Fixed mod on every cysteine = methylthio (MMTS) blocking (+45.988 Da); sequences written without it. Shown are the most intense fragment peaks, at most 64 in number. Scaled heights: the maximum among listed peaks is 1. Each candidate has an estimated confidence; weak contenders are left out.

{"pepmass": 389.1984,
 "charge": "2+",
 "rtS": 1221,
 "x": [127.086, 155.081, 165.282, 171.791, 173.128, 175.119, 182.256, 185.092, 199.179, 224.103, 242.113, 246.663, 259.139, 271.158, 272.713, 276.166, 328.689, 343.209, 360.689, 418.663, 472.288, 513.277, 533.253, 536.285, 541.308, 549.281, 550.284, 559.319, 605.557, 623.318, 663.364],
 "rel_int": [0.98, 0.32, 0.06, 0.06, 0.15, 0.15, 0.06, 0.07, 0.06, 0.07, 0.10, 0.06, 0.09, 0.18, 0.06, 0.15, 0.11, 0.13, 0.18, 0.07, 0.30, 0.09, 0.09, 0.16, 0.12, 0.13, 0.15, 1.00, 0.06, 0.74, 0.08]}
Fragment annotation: y1 = 175.119, y2 = 276.166, y4 = 536.285, y5 = 623.318, y6(2+) = 360.689, b2 = 155.081, b3 = 242.113, y2-NH3 = 259.139, y4-CH4SO = 472.288, y5-CH4SO = 559.319, y6-CH4SO(2+) = 328.689, b3-H2O = 224.103, a2 = 127.086, int(PS) = 185.092
Possible sequences: {"GPSM(ox)LTR": "99%"}
Modified residues: oxidation on M4
Formula: C31H56N10O11S
Monoisotopic mass: 776.3851 Da
Cleavages seen: 5 of 6
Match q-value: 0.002
Source protein: Ig-like domain-containing protein (MARPO_0023s0068, A0A2R6XCJ3)
Location: 417-423
Organism: Marchantia polymorpha
Neutral mass: 776.382 Da

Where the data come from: Organism: Marchantia polymorpha. Proteins were digested with trypsin. These are HCD spectra acquired on Orbitrap Exploris 480.